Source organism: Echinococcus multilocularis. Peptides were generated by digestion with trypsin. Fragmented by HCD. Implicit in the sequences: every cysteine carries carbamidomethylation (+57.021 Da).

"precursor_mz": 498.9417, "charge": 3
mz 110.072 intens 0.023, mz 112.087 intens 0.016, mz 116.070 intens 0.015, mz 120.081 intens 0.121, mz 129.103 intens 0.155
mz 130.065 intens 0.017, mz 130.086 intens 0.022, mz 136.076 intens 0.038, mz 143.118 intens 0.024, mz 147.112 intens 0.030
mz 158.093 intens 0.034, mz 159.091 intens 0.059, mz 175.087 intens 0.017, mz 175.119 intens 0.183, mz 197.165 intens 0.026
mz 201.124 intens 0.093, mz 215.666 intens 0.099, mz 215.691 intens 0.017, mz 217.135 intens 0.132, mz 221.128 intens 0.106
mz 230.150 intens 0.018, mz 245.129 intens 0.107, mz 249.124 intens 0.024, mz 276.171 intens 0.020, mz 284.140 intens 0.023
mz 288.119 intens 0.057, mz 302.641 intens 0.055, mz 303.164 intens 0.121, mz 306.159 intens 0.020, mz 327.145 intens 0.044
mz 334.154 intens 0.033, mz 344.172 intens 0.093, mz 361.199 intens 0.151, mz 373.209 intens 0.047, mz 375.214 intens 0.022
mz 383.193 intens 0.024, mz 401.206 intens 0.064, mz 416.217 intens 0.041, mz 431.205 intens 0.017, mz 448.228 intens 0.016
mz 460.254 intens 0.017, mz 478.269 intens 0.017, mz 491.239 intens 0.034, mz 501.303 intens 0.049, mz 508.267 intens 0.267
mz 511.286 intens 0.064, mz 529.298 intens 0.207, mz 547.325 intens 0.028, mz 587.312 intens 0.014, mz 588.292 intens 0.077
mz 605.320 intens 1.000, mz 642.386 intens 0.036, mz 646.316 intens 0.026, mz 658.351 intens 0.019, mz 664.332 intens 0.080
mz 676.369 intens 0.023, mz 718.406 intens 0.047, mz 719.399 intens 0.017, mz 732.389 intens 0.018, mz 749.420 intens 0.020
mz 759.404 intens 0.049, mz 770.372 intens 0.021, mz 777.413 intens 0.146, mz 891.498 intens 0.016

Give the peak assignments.
immonium R-NH3: 112.087
immonium F: 120.081
y1-NH3: 158.093
immonium W: 159.091
y1: 175.119
internal PF-CO: 217.135
a2: 221.128
internal KT: 230.150
internal PF: 245.129
b2: 249.124
internal FK: 276.171
internal TEG: 288.119
y4²⁺: 303.164
internal FW-CO: 306.159
internal FW: 334.154
y2-NH3: 344.172
y2: 361.199
internal TEGL: 401.206
internal KTEG: 416.217
internal PFW: 431.205
b4-H2O: 460.254
b4: 478.269
y3-NH3: 491.239
y3: 508.267
y4-H2O: 587.312
y4-NH3: 588.292
y4: 605.320
b6-H2O: 646.316
b6: 664.332
y5: 718.406
a7: 749.420
b7-H2O: 759.404
b7: 777.413

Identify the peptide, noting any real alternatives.
TFKTEGLLPFWR
Estimated confidence: 99%
Other contenders: -

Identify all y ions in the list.
y1, y2, y3, y4 and y5.

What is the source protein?
ADP/ATP translocase (A0A068Y8Z3), residues 101 to 112.

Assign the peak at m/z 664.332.
m/z 664.332 = b6; the first 6 residues (TFKTEG), charge 1+.